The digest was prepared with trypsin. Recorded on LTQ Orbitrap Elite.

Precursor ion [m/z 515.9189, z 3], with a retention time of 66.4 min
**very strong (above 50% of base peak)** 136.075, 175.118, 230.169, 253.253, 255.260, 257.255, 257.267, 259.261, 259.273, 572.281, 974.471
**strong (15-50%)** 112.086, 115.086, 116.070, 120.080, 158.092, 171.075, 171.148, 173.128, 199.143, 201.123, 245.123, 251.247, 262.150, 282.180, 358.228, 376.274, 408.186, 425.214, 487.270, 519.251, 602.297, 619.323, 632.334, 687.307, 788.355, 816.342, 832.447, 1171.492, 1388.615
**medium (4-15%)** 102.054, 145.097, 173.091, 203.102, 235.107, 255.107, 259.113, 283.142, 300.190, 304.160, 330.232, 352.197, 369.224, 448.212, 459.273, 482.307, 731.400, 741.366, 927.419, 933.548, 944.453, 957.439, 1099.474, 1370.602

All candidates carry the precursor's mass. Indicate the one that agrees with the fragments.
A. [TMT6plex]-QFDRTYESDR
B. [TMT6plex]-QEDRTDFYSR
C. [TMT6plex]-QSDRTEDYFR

B ([TMT6plex]-QEDRTDFYSR).

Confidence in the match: 99%
Annotated peaks: y1 at 175.118, y2 at 262.150, y3 at 425.214, y4 at 572.281, y5 at 687.307, y6 at 788.355, y7 at 944.453, b1 at 358.228, b2 at 487.270, b3 at 602.297, b6 at 974.471, y1-NH3 at 158.092, y2-NH3 at 245.123, y3-NH3 at 408.186, y9-NH3 at 1171.492, b4-NH3 at 741.366, b6-NH3 at 957.439, a1 at 330.232, a2 at 459.273, imm(E) at 102.054, imm(R-NH3) at 112.086, imm(F) at 120.080, imm(Y) at 136.075, tag ion at 230.169